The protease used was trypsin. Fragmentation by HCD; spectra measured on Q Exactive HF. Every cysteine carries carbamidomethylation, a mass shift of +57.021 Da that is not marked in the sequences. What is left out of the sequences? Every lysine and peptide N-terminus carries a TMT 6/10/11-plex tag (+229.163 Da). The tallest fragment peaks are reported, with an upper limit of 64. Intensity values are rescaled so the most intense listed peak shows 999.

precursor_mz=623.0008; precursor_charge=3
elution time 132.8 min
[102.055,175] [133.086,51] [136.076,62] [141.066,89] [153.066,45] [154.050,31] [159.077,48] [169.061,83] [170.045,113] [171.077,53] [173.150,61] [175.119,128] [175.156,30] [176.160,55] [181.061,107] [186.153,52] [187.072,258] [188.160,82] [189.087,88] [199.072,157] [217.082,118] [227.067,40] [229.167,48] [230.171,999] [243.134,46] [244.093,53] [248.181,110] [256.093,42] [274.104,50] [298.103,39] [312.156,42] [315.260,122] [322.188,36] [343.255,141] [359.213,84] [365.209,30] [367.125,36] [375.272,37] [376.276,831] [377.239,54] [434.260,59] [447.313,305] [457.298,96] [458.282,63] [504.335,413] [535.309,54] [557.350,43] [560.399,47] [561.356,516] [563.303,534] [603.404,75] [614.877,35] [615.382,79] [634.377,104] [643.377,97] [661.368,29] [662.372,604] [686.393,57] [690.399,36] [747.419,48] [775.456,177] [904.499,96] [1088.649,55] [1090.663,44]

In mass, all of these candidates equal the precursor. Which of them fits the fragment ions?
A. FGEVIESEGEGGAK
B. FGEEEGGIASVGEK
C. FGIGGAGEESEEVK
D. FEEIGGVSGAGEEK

A fits best. How many b and y ions does each candidate match? 12 for A, 4 for B, 3 for C and 2 for D.

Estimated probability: 0.99
Peak labels:
* 376.276 = y1
* 447.313 = y2
* 504.335 = y3
* 561.356 = y4
* 690.399 = y5
* 747.419 = y6
* 377.239 = b1
* 434.260 = b2
* 563.303 = b3
* 662.372 = b4
* 775.456 = b5
* 904.499 = b6
* 365.209 = y6-H2O²⁺
* 535.309 = a3
* 634.377 = a4
* 159.077 = GE-CO internal
* 169.061 = GE-H2O internal
* 187.072 = GE internal
* 189.087 = ES-CO internal
* 199.072 = ES-H2O internal
* 217.082 = ES internal
* 243.134 = IE internal
* 244.093 = GEG internal
* 256.093 = SEG-H2O internal
* 274.104 = SEG internal
* 102.055 = Imm-E
* 230.171 = tag ion